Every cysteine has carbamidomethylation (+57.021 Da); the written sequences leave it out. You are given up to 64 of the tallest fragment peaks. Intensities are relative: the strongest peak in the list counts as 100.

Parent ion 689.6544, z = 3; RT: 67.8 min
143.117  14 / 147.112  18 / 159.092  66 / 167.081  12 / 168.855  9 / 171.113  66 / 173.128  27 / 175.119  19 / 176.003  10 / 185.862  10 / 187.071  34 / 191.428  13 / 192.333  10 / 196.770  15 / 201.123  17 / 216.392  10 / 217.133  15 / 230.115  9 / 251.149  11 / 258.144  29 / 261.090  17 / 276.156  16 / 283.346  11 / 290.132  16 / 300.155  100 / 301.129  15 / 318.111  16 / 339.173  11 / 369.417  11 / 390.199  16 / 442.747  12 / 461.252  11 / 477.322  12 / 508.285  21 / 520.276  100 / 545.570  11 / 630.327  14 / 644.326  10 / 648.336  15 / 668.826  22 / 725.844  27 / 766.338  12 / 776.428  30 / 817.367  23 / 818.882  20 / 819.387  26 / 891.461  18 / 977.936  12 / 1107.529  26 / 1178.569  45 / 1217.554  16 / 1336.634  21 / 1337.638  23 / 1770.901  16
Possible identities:
* LGEMWNGTASEDKQPFEK (confidence 99%)
Mods: none
Chemical formula: C90H135N23O31S
Share of listed intensity explained: 66%
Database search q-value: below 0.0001
From protein: HMG box domain-containing protein (LOC127363815, A0A8P4JXV2)
Protein's organism: Dicentrarchus labrax
Order not shown by the fragments: L1-G2, G7-T8, S10-E11, P15-F16
Fragment annotation:
a2 143.117
y1 147.112
immonium W 159.092
b2 171.113
int GE 187.071
int GTA 230.115
y2-H2O 258.144
int EM 261.090
y2 276.156
b3 300.155
int WN 301.129
int GEM 318.111
y4 520.276
y5-H2O 630.327
y5 648.336
y12^2 668.826
y13^2 725.844
y6 776.428
y14^2 818.882
y14^2 isotope 819.387
y7 891.461
y9 1107.529
y10 1178.569
y12 1336.634
y12 isotope 1337.638

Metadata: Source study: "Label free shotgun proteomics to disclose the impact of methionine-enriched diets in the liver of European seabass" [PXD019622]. The sample material stems from Dicentrarchus labrax. The sample: material: liver; time: 85 days of feeding. The digestion used trypsin. Measured on Q Exactive.